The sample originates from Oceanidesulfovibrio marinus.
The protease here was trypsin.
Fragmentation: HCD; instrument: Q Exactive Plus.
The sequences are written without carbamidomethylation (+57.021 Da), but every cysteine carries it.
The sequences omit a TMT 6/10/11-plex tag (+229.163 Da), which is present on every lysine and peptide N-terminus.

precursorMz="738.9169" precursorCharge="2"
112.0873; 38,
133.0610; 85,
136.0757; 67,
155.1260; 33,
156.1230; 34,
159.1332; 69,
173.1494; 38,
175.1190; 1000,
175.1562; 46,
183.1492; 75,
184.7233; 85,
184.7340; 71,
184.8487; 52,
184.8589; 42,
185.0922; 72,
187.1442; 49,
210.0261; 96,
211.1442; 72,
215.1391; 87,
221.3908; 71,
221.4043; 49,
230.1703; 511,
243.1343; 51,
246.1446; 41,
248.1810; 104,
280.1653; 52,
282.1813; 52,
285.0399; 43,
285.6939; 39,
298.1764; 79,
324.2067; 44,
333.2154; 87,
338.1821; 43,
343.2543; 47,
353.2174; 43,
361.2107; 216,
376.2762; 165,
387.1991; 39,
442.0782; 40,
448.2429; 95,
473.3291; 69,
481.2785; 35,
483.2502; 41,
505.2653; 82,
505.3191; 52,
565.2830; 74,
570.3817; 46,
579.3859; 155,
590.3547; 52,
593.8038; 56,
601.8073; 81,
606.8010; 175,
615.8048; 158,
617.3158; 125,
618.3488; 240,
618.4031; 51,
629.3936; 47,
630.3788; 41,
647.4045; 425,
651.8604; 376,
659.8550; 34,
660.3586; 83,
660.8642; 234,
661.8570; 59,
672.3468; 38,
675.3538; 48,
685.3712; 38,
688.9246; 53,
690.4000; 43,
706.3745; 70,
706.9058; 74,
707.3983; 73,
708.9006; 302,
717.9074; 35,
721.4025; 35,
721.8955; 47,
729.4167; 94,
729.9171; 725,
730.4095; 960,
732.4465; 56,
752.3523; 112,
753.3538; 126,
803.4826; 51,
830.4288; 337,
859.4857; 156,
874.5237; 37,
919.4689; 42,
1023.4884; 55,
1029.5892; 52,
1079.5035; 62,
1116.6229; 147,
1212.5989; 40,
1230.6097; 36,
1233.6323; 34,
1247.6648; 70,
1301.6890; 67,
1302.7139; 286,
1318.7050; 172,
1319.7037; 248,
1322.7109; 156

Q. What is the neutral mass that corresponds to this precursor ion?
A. Neutral mass: 1475.819 Da; formula: (m/z − 1.00728) × 2.

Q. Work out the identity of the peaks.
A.
112.09,imm R-NH3
175.12,y1
183.15,LP-CO internal
211.14,LP internal
230.17,intact tag
333.22,a1
361.21,b1
448.24,b2
505.27,b3
590.35,a4
618.35,b4
629.39,y3-H2O
630.38,y3-NH3
647.40,y3
651.86,b8²⁺
685.37,PDKD internal
729.92,prec-H2O²⁺
730.41,prec-NH3²⁺
830.43,b6
859.49,y5
1029.59,y7
1116.62,y8
1302.71,b8

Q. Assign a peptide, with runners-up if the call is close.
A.
  MSGLPDKDR 99%

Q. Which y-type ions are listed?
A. y1, y3, y5, y7 and y8.

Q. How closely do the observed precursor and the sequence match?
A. That is an error of +1.4 ppm, since the calculated m/z is 738.9159.

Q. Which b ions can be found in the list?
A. b1, b2, b3, b4, b6 and b8.